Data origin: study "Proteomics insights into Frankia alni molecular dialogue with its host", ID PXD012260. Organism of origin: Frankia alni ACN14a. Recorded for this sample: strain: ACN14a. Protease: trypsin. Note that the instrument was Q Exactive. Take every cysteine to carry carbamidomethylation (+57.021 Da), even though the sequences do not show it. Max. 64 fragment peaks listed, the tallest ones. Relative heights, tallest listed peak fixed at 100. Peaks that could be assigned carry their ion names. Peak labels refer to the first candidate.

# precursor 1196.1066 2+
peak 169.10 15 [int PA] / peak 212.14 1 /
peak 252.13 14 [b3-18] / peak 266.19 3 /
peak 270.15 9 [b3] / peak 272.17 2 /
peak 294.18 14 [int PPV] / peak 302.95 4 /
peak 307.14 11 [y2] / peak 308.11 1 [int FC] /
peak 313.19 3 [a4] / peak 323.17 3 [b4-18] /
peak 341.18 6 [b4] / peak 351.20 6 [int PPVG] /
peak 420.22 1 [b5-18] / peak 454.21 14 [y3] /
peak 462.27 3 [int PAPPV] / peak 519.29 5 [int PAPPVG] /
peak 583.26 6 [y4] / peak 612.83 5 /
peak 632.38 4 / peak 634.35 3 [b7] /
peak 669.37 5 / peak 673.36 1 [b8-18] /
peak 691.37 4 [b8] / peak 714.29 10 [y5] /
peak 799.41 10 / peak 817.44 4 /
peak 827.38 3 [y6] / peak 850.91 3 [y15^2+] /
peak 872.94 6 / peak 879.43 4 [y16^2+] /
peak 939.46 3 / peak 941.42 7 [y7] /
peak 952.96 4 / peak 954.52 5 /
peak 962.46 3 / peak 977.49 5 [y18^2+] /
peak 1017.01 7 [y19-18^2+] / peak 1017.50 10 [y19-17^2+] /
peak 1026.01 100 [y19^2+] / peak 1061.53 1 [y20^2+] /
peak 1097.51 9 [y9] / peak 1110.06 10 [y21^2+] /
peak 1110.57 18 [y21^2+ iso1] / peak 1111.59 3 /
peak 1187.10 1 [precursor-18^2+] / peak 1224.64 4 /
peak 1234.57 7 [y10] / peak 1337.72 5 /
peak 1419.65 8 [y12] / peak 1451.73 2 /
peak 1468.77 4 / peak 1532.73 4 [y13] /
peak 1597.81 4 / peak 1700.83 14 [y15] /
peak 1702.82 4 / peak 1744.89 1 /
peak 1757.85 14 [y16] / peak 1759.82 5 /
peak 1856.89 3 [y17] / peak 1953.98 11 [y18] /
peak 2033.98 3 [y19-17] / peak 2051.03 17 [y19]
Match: ATPAPPVGPALGQHGVNIMEFCK (confident)
PTMs: only the fixed ones
Calculated monoisotopic mass: 2390.1875 Da
Mass error: +4.7 ppm
Share of listed intensity explained: 82%
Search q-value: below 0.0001
Protein match: Large ribosomal subunit protein uL11 (rplK, Q0RRT6)
Position in protein: 21-43
Organism: Frankia alni